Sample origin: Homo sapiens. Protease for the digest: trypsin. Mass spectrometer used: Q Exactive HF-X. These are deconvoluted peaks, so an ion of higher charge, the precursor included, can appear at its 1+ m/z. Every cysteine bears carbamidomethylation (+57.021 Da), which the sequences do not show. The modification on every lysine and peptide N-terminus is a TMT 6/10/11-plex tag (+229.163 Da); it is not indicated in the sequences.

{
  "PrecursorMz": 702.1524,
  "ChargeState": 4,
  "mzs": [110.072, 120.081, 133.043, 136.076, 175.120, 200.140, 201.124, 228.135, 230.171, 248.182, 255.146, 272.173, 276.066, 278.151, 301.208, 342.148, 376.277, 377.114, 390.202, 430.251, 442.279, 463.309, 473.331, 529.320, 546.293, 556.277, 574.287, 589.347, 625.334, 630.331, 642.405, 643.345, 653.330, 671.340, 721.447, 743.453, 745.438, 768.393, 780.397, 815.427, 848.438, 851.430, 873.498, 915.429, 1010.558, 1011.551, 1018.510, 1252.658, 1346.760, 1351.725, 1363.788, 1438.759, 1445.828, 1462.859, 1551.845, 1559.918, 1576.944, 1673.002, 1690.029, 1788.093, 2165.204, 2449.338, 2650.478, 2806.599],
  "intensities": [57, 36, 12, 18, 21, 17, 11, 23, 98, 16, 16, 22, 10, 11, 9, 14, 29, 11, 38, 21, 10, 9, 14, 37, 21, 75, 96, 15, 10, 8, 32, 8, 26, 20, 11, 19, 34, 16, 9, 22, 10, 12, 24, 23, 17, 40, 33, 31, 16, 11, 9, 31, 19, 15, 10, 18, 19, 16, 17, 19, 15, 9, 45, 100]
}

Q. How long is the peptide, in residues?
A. A total of 20 residues.

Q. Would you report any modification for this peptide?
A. No, none.

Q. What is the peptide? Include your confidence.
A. AEVITCDVLLVCIGRRPFTK
Conf.: 99%
Close rivals: none

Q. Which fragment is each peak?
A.
mz,ion
120.081,imm(F)
133.043,imm(C(cam))
230.171,whole tag
301.208,b1
376.277,y1
377.114,int(TCD)
430.251,b2
529.320,b3
642.405,b4
721.447,y4
743.453,b5
1018.510,b7
1346.760,y9-NH3
1363.788,y9
1445.828,y10-NH3
1462.859,y10
1788.093,y13